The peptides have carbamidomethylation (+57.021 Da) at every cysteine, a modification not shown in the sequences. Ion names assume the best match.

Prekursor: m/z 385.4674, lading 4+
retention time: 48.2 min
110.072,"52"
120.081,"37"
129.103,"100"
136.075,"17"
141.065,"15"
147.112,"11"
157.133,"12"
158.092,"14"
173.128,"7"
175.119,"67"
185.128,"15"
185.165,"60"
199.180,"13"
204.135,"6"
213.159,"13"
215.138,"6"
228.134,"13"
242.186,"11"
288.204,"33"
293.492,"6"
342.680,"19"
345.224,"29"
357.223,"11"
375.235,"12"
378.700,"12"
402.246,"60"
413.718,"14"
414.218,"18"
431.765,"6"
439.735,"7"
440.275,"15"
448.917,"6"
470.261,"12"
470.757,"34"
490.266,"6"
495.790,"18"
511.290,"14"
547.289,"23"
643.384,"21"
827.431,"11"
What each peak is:
- imm H, 110.072
- y(1)-17, 158.092
- y(1), 175.119
- internal GGL, 228.134
- b(2), 242.186
- y(2), 288.204
- y(3), 345.224
- y(4), 402.246
- b(7)(2+), 431.765
- b(8)(2+), 495.790
Interpretation: LKEIIHQQM(+15.99)GGLR 99%
PTMs: oxidation on M9; Calculated monoisotopic mass: 1537.8399 Da; Precursor error: +0.4 ppm; Explained intensity: 35%; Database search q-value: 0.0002; Protein: Inosine-5'-monophosphate dehydrogenase (guaB, P0ADG8); Position in protein: 427-439; Species: Escherichia coli; Precursor neutral mass: 1537.840 Da

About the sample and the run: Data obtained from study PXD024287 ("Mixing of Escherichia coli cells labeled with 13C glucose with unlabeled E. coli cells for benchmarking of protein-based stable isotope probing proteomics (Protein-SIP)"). The sample comes from Escherichia coli. Conditions of this sample: strain: K-12; material: cell pellet; medium: M9 minimal medium with glucose. Protein cleavage by trypsin. The instrument in this experiment was Q Exactive Plus; ions were fragmented by HCD.